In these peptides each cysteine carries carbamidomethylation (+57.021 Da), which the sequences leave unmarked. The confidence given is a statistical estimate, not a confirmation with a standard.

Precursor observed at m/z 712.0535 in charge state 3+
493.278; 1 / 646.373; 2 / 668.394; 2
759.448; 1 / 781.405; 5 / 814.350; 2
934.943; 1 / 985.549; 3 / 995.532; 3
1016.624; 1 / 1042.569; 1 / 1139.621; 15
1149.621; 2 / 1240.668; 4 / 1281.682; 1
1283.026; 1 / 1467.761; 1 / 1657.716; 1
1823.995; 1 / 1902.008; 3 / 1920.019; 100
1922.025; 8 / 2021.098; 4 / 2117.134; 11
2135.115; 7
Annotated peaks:
ion	m/z
y6	646.373
y7 +L	759.448
y9 +PE	985.549
y9++	493.278
y10 +G	1042.569
y11 +P	1139.621
y12 +T	1240.668
y18	1920.019
b6	668.394
b9 +PET	995.532
y18-H2O	1902.008
Best candidate: LTPDKLPETPGPELTLTPSK
ID confidence: 90%
Also possible: none close
Formula: C96H160N22O32
Calculated monoisotopic mass: 2133.1569 Da
Precursor error: -8.5 ppm
Cleavages seen: 8 of 19
Source protein: RNA polymerase II degradation factor 1 (PDIGIT_LOCUS13445, A0A9W4UQK3)
Location: 293-312
Protein's organism: Periconia digitata
Measured neutral mass: 2133.139 Da
Residues whose order the peaks leave open: L1-T2, P3-L6, P7-E8, P12-E13, T15-K20

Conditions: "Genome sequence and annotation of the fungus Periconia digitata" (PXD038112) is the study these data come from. The biological source of the sample is Periconia digitata. Sample details: strain: Y3 (CNCM I-4278); material: mycelium. The protease used was trypsin. Which instrument? timsTOF Pro.